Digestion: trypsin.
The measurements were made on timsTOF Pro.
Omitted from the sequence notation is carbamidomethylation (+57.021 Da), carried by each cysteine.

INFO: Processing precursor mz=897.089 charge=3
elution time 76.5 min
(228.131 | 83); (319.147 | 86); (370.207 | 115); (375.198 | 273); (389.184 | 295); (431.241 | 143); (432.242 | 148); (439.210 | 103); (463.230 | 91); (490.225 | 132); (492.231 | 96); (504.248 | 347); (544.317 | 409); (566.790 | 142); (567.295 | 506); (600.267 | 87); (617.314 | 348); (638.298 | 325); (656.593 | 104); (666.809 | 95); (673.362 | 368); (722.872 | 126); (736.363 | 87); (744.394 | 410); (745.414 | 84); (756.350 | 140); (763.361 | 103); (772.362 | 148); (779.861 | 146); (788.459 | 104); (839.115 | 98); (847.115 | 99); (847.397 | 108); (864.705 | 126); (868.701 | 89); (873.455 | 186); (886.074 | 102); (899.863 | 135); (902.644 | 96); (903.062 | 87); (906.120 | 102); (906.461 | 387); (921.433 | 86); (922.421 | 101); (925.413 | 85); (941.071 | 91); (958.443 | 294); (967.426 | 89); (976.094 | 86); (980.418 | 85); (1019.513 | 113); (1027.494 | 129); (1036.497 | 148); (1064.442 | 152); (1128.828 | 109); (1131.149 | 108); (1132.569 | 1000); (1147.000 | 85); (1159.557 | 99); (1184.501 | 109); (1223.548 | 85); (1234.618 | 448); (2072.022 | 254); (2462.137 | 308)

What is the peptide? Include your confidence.
NIFENPGWYTAYTPYQAEIAQGR
Confidence: 99%

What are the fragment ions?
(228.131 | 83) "b_2"; (319.147 | 86) "?"; (370.207 | 115) "int IAQG"; (375.198 | 273) "b_3"; (389.184 | 295) "int PYQ"; (431.241 | 143) "y_4"; (432.242 | 148) "?"; (439.210 | 103) "?"; (463.230 | 91) "?"; (490.225 | 132) "int TPYQ"; (492.231 | 96) "?"; (504.248 | 347) "b_4"; (544.317 | 409) "y_5"; (566.790 | 142) "y_10 2+"; (567.295 | 506) "?"; (600.267 | 87) "b_5-H2O"; (617.314 | 348) "y_11 2+"; (638.298 | 325) "?"; (656.593 | 104) "?"; (666.809 | 95) "?"; (673.362 | 368) "y_6"; (722.872 | 126) "?"; (736.363 | 87) "?"; (744.394 | 410) "y_7"; (745.414 | 84) "?"; (756.350 | 140) "?"; (763.361 | 103) "?"; (772.362 | 148) "b_7"; (779.861 | 146) "?"; (788.459 | 104) "?"; (839.115 | 98) "?"; (847.115 | 99) "?"; (847.397 | 108) "?"; (864.705 | 126) "?"; (868.701 | 89) "?"; (873.455 | 186) "?"; (886.074 | 102) "?"; (899.863 | 135) "?"; (902.644 | 96) "?"; (903.062 | 87) "?"; (906.120 | 102) "?"; (906.461 | 387) "?"; (921.433 | 86) "?"; (922.421 | 101) "?"; (925.413 | 85) "?"; (941.071 | 91) "?"; (958.443 | 294) "b_8"; (967.426 | 89) "?"; (976.094 | 86) "?"; (980.418 | 85) "?"; (1019.513 | 113) "?"; (1027.494 | 129) "y_18-H2O 2+"; (1036.497 | 148) "y_18 2+"; (1064.442 | 152) "?"; (1128.828 | 109) "?"; (1131.149 | 108) "?"; (1132.569 | 1000) "y_10"; (1147.000 | 85) "?"; (1159.557 | 99) "?"; (1184.501 | 109) "?"; (1223.548 | 85) "?"; (1234.618 | 448) "?"; (2072.022 | 254) "y_18"; (2462.137 | 308) "y_21"

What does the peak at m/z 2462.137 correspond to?
The identity of the m/z 2462.137 peak is y_21: the last 21 residues (FENPGWYTAYTPYQAEIAQGR), charge 1+.

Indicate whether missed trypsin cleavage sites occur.
The peptide contains none.